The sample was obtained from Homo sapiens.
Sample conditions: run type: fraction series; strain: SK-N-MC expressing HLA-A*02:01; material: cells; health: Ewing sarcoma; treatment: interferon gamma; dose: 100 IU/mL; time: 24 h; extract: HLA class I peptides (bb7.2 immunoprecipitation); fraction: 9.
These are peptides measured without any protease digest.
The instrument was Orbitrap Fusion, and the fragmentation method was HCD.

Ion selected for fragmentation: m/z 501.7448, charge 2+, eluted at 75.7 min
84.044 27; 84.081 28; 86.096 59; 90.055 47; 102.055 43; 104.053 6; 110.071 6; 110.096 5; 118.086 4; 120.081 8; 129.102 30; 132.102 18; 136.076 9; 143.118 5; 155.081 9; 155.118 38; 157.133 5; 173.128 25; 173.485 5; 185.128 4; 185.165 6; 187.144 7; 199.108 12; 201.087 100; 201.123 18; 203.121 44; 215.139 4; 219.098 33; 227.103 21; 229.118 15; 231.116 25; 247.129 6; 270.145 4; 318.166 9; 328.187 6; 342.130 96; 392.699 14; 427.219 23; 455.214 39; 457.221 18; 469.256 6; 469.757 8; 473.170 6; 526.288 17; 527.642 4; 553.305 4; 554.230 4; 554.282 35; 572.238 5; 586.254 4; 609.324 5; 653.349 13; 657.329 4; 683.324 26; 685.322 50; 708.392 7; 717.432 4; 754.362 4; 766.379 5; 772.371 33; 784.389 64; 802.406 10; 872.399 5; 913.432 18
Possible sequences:
* VMPEDLVEA (99%)
Mods: none; Chemical formula: C43H71N9O16S; Precursor error: +1.1 ppm
Assignments: 84.044 (Imm-E-H2O), 86.096 (Imm-L/I), 90.055 (y1), 102.055 (Imm-E), 104.053 (Imm-M), 199.108 (int(PE-CO)), 201.087 (y2-H2O), 201.123 (int(DL-CO)), 203.121 (a2), 219.098 (y2), 227.103 (int(PE)), 229.118 (int(DL)), 231.116 (b2), 318.166 (y3), 328.187 (int(DLV)), 342.130 (int(PED)), 455.214 (int(PEDL)), 473.170 (int(MPED)), 554.230 (b5-H2O), 554.282 (int(PEDLV)), 572.238 (b5), 657.329 (a6), 683.324 (int(PEDLVE)), 685.322 (b6), 754.362 (y7-H2O), 766.379 (b7-H2O), 772.371 (y7), 784.389 (b7), 913.432 (b8)